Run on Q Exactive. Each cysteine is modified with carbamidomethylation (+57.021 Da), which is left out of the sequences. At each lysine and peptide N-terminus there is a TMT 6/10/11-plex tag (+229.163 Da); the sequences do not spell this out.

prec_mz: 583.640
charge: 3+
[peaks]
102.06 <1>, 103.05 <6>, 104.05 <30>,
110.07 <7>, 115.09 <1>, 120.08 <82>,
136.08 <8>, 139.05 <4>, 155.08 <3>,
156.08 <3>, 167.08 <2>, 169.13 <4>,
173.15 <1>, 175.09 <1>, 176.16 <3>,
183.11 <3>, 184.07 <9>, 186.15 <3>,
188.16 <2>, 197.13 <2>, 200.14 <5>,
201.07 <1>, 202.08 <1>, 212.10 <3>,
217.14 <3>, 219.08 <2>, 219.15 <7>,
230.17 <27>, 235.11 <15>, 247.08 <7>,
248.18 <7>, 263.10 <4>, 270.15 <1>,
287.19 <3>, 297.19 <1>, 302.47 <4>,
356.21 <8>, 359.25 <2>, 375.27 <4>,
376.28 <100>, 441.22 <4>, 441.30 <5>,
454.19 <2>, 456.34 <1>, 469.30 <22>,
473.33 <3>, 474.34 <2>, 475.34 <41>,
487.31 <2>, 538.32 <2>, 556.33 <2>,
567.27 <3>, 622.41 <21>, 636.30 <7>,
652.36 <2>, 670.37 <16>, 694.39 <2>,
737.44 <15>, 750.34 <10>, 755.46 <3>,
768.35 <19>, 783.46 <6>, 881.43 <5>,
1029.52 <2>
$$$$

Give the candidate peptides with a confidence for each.
GS[+79.9663]LSNLMDFVK
Certainty: very strong

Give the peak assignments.
104.05: imm M | 120.08: imm F | 184.07: SN-H2O internal | 202.08: SN internal | 219.08: MD-CO internal | 230.17: intact tag | 235.11: DF-CO internal | 247.08: MD internal | 263.10: DF internal | 287.19: b1 | 356.21: b2-H3PO4 | 359.25: y1-NH3 | 376.28: y1 | 454.19: b2 | 469.30: b3-H3PO4 | 475.34: y2 | 556.33: b4-H3PO4 | 567.27: b3 | 622.41: y3 | 636.30: b4-H2O | 670.37: b5-H3PO4 | 737.44: y4 | 750.34: b5-H2O | 768.35: b5 | 783.46: b6-H3PO4 | 881.43: b6 | 1029.52: b8-H3PO4

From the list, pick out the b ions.
b1, b2, b3, b5 and b6.

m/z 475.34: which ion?
The identity of the m/z 475.34 peak is y2: the last 2 residues (VK), charge 1+.

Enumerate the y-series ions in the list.
y1, y2, y3 and y4.

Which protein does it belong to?
Cytosolic phospholipase A2 gamma (PLA2G4C, Q9UP65), residues 336 to 346.